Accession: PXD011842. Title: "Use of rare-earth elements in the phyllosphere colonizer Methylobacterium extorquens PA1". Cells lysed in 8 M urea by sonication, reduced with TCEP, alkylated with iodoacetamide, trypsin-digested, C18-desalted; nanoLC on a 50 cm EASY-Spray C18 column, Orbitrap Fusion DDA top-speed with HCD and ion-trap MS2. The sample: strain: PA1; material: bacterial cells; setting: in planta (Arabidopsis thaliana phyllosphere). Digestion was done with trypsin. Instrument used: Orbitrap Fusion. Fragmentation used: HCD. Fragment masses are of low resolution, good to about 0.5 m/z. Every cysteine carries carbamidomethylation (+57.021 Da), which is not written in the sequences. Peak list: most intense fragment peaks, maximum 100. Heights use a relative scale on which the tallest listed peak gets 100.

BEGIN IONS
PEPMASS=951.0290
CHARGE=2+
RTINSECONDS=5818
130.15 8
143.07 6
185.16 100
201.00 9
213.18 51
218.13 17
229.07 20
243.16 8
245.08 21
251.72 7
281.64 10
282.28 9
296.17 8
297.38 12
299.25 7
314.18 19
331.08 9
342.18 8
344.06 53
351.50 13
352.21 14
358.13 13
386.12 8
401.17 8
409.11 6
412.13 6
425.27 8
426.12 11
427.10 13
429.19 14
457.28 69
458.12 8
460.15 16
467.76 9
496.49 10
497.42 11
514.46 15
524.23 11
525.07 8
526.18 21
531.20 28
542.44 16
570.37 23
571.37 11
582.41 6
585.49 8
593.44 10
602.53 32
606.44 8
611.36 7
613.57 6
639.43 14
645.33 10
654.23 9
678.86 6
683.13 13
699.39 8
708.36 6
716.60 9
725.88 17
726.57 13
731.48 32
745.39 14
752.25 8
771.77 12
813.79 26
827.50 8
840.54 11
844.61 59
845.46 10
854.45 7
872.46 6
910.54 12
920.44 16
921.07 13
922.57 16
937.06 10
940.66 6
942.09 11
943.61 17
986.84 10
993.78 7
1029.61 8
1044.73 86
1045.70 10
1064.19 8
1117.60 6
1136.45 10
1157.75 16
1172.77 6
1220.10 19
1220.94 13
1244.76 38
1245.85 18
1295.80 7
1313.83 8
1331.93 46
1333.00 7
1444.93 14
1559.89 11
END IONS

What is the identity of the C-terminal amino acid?
Lysine, K.

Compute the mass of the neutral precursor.
1900.043 Da [(m/z − 1.00728) × 2].

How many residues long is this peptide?
18 residues long.

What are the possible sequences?
IVEDLSSLTVLEAAELAK (99%)

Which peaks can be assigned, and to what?
y2 +AK 218.13
y6 602.53
y7 +E 731.48
y8 +L 844.61
y9 +V 943.61
y10 +T 1044.73
y11 +L 1157.75
y12 +S 1244.76
y13 +S 1331.93
y14 +L 1444.93
y15 +D 1559.89
b2 +IV 213.18
b3 +E 342.18
b4 +D 457.28
b5 +L 570.37
y1-NH3 130.15
y6-NH3 585.49
y8-NH3 827.50
y13-H2O 1313.83
b6-H2O 639.43
b9-H2O 940.66
a2 185.16
a4 429.19
a5 542.44
a10 1029.61
a3 or y3-NH3 314.18
precursor-H2O 2+ 942.09
b4 M+1 458.12
b5 M+1 571.37
y8 M+1 845.46
y10 M+1 1045.70
y12 M+1 1245.85
y13 M+1 1333.00

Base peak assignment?
Peak m/z 185.16 -> a2: the first 2 residues (IV), charge 1+, minus CO.

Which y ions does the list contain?
y2, y6, y7, y8, y9, y10, y11, y12, y13, y14 and y15.